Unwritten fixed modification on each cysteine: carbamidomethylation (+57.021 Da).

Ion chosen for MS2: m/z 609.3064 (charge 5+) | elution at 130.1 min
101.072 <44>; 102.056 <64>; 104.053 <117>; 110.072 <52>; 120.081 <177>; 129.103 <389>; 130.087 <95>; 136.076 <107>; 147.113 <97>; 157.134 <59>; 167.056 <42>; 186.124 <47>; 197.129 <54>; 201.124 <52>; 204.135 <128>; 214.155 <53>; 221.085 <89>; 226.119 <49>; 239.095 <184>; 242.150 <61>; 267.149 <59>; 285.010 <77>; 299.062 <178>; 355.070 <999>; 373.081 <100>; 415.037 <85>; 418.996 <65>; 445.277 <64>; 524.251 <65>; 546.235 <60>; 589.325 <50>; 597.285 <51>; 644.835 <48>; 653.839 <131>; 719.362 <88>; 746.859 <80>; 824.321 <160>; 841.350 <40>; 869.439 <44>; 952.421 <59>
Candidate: MREEYDKIQIADLMEEKFRGDAGLGK
Confidence in the match: strong, 90%
Monoisotopic mass: 3041.4950 Da; Precursor error: +0.2 ppm; Intensity explained: 46%; Backbone bonds with an ion: 10 of 25; Protein: Gamma-interferon-inducible protein 16 (IFI16, Q16666); Protein positions: 39-64; Species: Homo sapiens; Order not shown by the fragments: M1-E4, Y5-D6, I8-Q9, I10-D12, M14-E15, E16-D21, A22-L24
Matched peaks: 129.103 is y1-H2O, 120.081 is imm F, 824.321 is b6, 204.135 is y2, 104.053 is imm M, 136.076 is imm Y, 147.113 is y1, 130.087 is y1-NH3, 719.362 is y13^2, 746.859 is b12^2, 524.251 is b8-H2O^2, 102.056 is imm E, 445.277 is y5, 242.150 is int(AGL), 546.235 is b4, 952.421 is b7, 597.285 is b9^2, 589.325 is y11^2, 644.835 is y12-H2O^2, 186.124 is y2-H2O, 101.072 is imm Q

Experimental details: Species: Homo sapiens. Experimental condition: material: peripheral blood mononuclear cells; treatment: untreated control; extract: nuclear proteins; method: Q Exactive LC-MS/MS. The digestion used trypsin. Fragmentation by HCD.